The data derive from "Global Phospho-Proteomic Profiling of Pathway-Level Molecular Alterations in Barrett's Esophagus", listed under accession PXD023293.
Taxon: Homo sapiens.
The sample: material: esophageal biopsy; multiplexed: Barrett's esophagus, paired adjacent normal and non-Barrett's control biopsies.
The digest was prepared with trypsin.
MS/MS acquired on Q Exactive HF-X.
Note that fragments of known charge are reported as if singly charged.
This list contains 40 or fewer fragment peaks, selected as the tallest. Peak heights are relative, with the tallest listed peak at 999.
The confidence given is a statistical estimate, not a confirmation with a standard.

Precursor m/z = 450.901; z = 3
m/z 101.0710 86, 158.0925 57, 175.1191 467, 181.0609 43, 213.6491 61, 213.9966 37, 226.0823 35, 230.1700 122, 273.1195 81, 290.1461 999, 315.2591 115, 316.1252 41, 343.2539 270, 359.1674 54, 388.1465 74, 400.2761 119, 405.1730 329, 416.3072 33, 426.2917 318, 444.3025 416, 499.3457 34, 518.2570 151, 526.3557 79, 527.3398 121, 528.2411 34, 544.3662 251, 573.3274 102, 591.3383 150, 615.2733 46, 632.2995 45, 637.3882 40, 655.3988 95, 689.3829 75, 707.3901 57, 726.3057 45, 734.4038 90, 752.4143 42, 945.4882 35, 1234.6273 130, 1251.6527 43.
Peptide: [TMT6plex]-ITM[Oxidation]QNLN[Deamidated]DR, 0.50 or [TMT6plex]-LTM[Oxidation]QNLN[Deamidated]DR, 0.50
Assigned peaks for the leading candidate: 175.1191: y1; 290.1461: y2; 405.1730: y3; 518.2570: y4; 632.2995: y5; 343.2539: b1; 444.3025: b2; 591.3383: b3; 158.0925: y1-NH3; 273.1195: y2-NH3; 388.1465: y3-NH3; 615.2733: y5-NH3; 426.2917: b2-H2O; 527.3398: b3-CH4SO; 573.3274: b3-H2O; 655.3988: b4-CH4SO; 315.2591: a1; 416.3072: a2; 101.0710: Imm-Q; 230.1700: intact tag